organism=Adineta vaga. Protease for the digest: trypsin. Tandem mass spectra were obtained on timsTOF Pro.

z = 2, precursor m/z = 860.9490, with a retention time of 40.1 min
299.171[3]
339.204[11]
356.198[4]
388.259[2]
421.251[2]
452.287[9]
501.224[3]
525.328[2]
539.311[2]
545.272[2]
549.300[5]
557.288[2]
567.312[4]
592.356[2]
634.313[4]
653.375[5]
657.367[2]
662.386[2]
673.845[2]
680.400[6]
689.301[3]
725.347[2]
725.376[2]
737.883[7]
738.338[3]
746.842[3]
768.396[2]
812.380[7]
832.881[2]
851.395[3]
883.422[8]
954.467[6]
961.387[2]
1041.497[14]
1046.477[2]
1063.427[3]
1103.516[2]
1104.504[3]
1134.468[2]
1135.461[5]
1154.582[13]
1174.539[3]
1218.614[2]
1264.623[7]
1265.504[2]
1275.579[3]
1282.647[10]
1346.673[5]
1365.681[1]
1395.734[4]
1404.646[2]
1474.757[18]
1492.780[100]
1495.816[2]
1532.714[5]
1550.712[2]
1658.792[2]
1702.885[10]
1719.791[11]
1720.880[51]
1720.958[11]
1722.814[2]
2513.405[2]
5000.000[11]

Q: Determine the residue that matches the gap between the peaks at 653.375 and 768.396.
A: Measured gap 115.021 versus residue mass 115.027: a match to aspartate (D).

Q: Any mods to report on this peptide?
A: No, none.

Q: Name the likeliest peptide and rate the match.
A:
1. EVPIQISADDQHLQK (99%)

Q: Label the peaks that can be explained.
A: 1492.780 = y13 | 1474.757 = y13-H2O | 1041.497 = y9 | 1154.582 = y10 | 339.204 = internal PIQ | 1282.647 = y11 | 452.287 = internal PIQI | 883.422 = y7 | 1264.623 = y11-H2O | 737.883 = y13-H2O^2+ | 680.400 = b6 | 954.467 = y8 | 549.300 = b5-H2O | 653.375 = y5 | 567.312 = b5 | 1395.734 = y12 | 662.386 = b6-H2O | 388.259 = y3 | 768.396 = y6 | 421.251 = b4-H2O

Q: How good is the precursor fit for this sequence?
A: The calculated value is m/z 860.9469, and the resulting error is +2.5 ppm.

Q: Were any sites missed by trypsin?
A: No missed cleavages.

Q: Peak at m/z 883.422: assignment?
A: At m/z 883.422 the ion is y7, which denotes the last 7 residues (DDQHLQK), charge 1+.